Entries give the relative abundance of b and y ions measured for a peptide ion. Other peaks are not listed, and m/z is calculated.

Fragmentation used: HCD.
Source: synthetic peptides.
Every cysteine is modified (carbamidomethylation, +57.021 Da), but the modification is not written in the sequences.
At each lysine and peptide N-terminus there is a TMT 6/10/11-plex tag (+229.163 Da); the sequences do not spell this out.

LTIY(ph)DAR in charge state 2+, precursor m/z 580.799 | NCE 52
175.119:54 y1
246.156:100 y2
343.254:24 b1
361.183:3 y3
444.302:30 b2
557.386:7 b3
604.213:1 y4

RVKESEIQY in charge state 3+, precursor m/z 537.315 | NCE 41
182.081:26 y1
193.639:3 b1 2+
310.140:2 y2
386.271:5 b1
421.802:2 b3 2+
485.340:2 b2
486.324:13 b4 2+
529.840:13 b5 2+
594.361:100 b6 2+
650.903:12 b7 2+
714.932:3 b8 2+
1058.672:1 b5
1187.715:5 b6

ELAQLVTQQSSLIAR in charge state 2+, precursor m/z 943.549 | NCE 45
175.119:42 y1
246.156:10 y2
359.213:100 b1
472.297:50 b2
543.334:45 b3
559.356:5 y5
646.388:4 y6
671.393:62 b4
672.386:10 y12 2+
774.447:2 y7
784.477:27 b5
883.545:9 b6
902.505:2 y8
984.593:2 b7
1003.553:3 y9
1102.621:3 y10
1215.706:2 y11
1414.801:1 y13

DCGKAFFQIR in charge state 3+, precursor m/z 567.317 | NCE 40
175.119:100 y1
288.203:11 y2
345.197:40 b1
416.262:8 y3
460.257:38 b4 2+
495.776:70 b5 2+
505.228:8 b2
562.249:5 b3
563.330:12 y4
569.310:77 b6 2+
598.361:8 y8 2+
642.844:40 b7 2+
678.376:34 y9 2+
706.873:34 b8 2+
710.398:14 y5
781.436:19 y6
919.507:1 b4
990.544:1 b5
1137.613:2 b6
1195.715:2 y8

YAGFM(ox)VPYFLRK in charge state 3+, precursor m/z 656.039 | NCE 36
323.234:7 y3 2+
376.276:50 y1
393.234:60 b1
396.768:7 y4 2+
464.271:40 b2
478.300:3 y5 2+
521.292:43 b3
526.826:60 y6 2+
532.377:3 y2
576.361:27 y7 2+
645.461:3 y3
668.361:87 b4
723.412:7 y9 2+
751.923:10 y10 2+
787.442:17 y11 2+
792.529:7 y4
795.921:3 b11 2+
815.396:37 b5
914.464:27 b6
955.593:7 y5
1052.645:100 y6
1151.714:13 y7
1590.834:13 b11

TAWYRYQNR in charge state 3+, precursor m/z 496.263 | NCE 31
175.119:97 y1
289.162:14 y2
290.646:8 y4 2+
331.218:11 b1
368.696:5 y5 2+
402.255:59 b2
417.220:23 y3
450.228:9 y6 2+
454.253:52 b5 2+
535.785:13 b6 2+
543.267:8 y7 2+
578.786:11 y8 2+
580.284:66 y4
588.334:100 b3
599.814:41 b7 2+
656.835:85 b8 2+
751.398:16 b4